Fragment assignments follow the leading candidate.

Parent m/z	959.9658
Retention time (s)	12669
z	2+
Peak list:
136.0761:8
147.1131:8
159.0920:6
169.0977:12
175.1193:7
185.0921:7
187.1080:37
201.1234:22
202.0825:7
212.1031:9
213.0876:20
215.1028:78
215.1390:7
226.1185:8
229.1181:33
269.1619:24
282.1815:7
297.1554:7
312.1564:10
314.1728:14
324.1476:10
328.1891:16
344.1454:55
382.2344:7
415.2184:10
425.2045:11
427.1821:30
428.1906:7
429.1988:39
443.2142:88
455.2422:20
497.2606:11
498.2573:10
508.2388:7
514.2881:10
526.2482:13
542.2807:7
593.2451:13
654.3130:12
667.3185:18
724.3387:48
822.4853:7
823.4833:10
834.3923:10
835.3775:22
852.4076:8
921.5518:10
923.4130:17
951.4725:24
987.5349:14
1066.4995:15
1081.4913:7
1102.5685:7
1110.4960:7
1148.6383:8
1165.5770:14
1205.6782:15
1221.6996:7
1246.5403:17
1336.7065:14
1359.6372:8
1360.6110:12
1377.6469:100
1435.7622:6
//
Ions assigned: 1377.6469 = y12, 443.2142 = b4, 215.1028 = b2, 344.1454 = int(DID), 724.3387 = y6, 429.1988 = int(DVN[Deamidated]V), 187.1080 = a2, 229.1181 = int(DI), 427.1821 = int(DVPD), 951.4725 = y8, 269.1619 = y2, 835.3775 = y7-NH3, 201.1234 = int(DI-CO), 213.0876 = int(PD), 455.2422 = y3, 667.3185 = y5, 328.1891 = b3, 1066.4995 = y9, 314.1728 = int(VN[Deamidated]V), 1165.5770 = y10, 1360.6110 = y12-NH3, 654.3130 = int(PDVN[Deamidated]VQ), 425.2045 = b4-H2O, 415.2184 = a4, 514.2881 = a5, 834.3923 = y7-H2O, 312.1564 = int(DVP), 324.1476 = int(WH), 1359.6372 = y12-H2O, 852.4076 = y7, 185.0921 = int(PD-CO), 542.2807 = b5, 159.0920 = imm W
Best candidate: VDIDVPDVN[Deamidated]VQGPDWHL (very strong, 99%)
Molecular formula: C86H127N21O29
Theoretical neutral mass: 1917.9109 Da
Precursor error: +3.2 ppm
From protein: Neuroblast differentiation-associated protein AHNAK (AHNAK, Q09666)
Position in protein: 2876-2892
Residues the ladder does not order: V1-D2, P6-D7, P13-D14, H16-L17

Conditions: Material from Homo sapiens was analysed. The sample: material: colon mucosa biopsy (sigmoid); clinical group: healthy control; method: nanoLC C18, Q Exactive Plus, positive DDA, label-free. Fragment ions were generated by HCD.